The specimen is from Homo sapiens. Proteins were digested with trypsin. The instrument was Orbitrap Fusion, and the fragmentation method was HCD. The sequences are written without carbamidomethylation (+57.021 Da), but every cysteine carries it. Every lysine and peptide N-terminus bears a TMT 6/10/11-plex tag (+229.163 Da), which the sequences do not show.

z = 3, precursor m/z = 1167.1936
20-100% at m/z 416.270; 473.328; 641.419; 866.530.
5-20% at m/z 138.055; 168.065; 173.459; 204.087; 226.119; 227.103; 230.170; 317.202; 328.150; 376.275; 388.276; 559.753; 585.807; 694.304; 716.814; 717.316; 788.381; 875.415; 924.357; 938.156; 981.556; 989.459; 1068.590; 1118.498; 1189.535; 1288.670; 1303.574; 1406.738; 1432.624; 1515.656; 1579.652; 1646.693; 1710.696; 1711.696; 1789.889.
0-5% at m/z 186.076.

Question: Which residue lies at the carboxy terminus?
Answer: K, lysine.

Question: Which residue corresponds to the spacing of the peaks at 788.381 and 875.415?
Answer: Observed 87.034, residue mass 87.032, matched to serine (S).

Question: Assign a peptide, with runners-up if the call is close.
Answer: SVPCDSNEANEM[+15.9949]MPETSSGYSDPQPAPK
P(correct): 85%
Not ruled out: SVPCDSNEANEMM[+15.9949]PETSSGYSDPQPAPK (prob. 10%)

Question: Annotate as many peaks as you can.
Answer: 473.328 y2+, 641.419 y4+, 866.530 y6+, 416.270 b2+, 226.119 internal PQ, 1118.498 b8+, 788.381 b5+, 1189.535 b9+, 1711.696 b13+ isotope, 1432.624 b11+, 1068.590 y8+, 317.202 b1+, 1710.696 b13+, 981.556 y7+, 230.170 cleaved tag, 1303.574 b10+, 989.459 b7+, 227.103 internal PE, 1579.652 b12+, 328.150 internal PET, 376.275 y1+, 388.276 a2+, 1515.656 b12-CH4SO+, 1646.693 b13-CH4SO+, 1789.889 y15+, 875.415 b6+, 1288.670 y10+